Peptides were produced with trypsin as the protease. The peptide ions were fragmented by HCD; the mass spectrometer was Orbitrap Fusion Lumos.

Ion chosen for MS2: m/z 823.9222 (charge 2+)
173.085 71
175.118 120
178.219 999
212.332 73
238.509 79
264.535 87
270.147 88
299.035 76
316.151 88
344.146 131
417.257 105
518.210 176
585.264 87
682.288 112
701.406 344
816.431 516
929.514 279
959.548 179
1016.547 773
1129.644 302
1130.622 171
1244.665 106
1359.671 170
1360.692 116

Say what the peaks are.
175.118: y1
417.257: y2
701.406: y5
816.431: y6
929.514: y7
1016.547: y8
1129.644: y9
1244.665: y10
1359.671: y11
518.210: b5
270.147: b3-H2O
316.151: internal-SLD
344.146: internal-LDD

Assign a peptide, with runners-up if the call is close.
1) SSLDDLSIDGQVK[+114.0429]R (almost certain)

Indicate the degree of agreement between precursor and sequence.
With a calculated m/z of 823.9208, the error comes to +1.7 ppm.

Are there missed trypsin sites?
Zero missed sites.